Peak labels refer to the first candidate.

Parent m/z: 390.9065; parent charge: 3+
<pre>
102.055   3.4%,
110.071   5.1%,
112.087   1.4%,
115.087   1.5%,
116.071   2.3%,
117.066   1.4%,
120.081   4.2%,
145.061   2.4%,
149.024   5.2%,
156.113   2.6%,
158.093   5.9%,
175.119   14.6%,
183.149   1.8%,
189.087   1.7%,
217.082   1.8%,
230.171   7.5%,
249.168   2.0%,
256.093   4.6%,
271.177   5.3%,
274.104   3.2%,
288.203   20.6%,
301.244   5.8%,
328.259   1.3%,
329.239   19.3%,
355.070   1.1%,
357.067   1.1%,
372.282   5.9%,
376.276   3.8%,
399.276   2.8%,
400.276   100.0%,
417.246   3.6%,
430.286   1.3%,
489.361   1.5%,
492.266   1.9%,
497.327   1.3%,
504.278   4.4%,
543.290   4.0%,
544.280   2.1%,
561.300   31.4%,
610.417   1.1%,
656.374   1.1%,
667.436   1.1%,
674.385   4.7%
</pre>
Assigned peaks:
mz,ion
175.119,y1
288.203,y2
417.246,y3
504.278,y4
561.300,y5
674.385,y6
329.239,b1
400.276,b2
497.327,b3
610.417,b4
667.436,b5
158.093,y1-NH3
271.177,y2-NH3
543.290,y5-H2O
656.374,y6-H2O
301.244,a1
372.282,a2
117.066,internal-GS-CO
145.061,internal-GS
189.087,internal-SE-CO
217.082,internal-SE
256.093,internal-GSE-H2O
274.104,internal-GSE
102.055,imm(E)
112.087,imm(R-NH3)
230.171,cleaved tag
Putative peptide: [+229.1629]-VAPLGSELR, 99%
Mods: a TMT 6/10/11-plex tag on the N-terminus
Error: +0.5 ppm
Intensity explained: 86%
Backbone bonds with an ion: 8 of 8
Protein match: Apolipoprotein A-I (APOA1, P02648)
Residues: 142-150
Residues the ladder does not order: none

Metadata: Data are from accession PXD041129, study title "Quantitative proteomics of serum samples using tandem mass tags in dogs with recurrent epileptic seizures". The sample was sourced from Canis lupus. Conditions of this sample: material: serum. Protein digestion was performed with trypsin. These spectra were measured on Q Exactive.